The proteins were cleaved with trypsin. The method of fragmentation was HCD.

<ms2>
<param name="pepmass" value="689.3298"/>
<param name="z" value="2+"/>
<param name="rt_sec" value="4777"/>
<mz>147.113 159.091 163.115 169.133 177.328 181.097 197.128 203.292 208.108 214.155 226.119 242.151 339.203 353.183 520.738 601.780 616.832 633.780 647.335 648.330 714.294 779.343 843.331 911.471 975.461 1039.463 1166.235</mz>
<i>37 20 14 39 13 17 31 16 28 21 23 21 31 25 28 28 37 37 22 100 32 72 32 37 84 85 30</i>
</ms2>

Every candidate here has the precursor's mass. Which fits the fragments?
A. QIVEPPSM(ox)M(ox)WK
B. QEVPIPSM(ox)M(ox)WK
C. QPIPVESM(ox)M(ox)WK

It's C: QPIPVESM(ox)M(ox)WK. Matched b and y ion counts: 3 for A, 2 for B and 6 for C.

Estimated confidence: very strong
Fragment assignments: 1039.46 = y8 | 975.46 = y8-CH4SO | 779.34 = y6-CH4SO | 147.11 = y1 | 843.33 = y6 | 714.29 = y5 | 339.20 = b3 | 208.11 = b2-H2O | 226.12 = b2 | 647.34 = b6-NH3 | 159.09 = Imm-W